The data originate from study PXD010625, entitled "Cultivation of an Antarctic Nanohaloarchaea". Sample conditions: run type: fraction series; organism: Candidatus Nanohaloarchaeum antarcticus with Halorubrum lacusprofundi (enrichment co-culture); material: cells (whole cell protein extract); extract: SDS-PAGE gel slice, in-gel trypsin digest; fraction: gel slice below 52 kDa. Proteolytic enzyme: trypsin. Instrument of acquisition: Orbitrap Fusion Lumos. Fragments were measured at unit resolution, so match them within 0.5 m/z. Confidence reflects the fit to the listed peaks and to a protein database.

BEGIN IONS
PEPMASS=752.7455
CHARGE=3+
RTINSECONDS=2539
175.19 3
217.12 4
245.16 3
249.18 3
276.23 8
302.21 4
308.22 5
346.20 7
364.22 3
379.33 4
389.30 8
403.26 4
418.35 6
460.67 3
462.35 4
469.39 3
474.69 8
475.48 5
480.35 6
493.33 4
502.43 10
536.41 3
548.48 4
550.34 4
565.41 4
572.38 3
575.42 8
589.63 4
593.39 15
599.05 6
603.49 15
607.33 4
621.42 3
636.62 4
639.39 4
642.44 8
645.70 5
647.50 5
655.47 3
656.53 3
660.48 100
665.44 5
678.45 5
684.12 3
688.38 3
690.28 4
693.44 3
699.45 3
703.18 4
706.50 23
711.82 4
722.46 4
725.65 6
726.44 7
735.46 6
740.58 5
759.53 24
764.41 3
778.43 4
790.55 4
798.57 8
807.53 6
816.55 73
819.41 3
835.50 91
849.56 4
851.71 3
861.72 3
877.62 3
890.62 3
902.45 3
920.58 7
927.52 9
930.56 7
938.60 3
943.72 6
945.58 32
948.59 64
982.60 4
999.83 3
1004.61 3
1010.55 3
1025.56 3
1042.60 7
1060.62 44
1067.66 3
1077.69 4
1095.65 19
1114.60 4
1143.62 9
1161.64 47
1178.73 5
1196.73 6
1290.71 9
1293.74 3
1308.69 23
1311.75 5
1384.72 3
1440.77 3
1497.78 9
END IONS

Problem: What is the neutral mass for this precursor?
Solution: 2255.215 Da, from (m/z − 1.00728) × 3.

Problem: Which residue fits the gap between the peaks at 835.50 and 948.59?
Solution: A difference of 113.09 is observed; it matches leucine or isoleucine (L/I), residue mass 113.08.

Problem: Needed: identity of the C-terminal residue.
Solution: Arginine (R).

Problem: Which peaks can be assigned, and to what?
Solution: y_1 +R = 175.19, y_2 +T = 276.23, y_3 +I = 389.30, y_4 +L = 502.43, y_5 +T = 603.49, y_6 +G = 660.48, y_7 +V = 759.53, y_8 +G = 816.55, y_9 +E = 945.58, y_10 +D = 1060.62, y_11 +T = 1161.64, y_12 +F = 1308.69, b_3 +VAH = 308.22, b_4 +A = 379.33, b_5 +T = 480.35, b_6 +L = 593.39, b_7 +L = 706.50, b_8 +E = 835.50, b_9 +I = 948.59, b_10 +F = 1095.65, b_10^2 = 548.48, b_11 +T = 1196.73, b_11^2 = 599.05, b_12 +D = 1311.75, b_12^2 = 656.53, b_13 +E = 1440.77, b_14 +G = 1497.78, y_6-H2O = 642.44, y_8-H2O = 798.57, y_9-H2O = 927.52, y_10-H2O = 1042.60, y_11-H2O = 1143.62, y_12-H2O = 1290.71, b_6-H2O = 575.42, b_10-H2O = 1077.69, b_11-H2O = 1178.73, b_12-H2O = 1293.74

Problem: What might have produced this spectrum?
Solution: VAHATLLEIFTDEGVGTLITR
Reliability: 0.99

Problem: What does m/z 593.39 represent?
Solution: The peak at m/z 593.39 is b_6: the first 6 residues (VAHATL), charge 1+.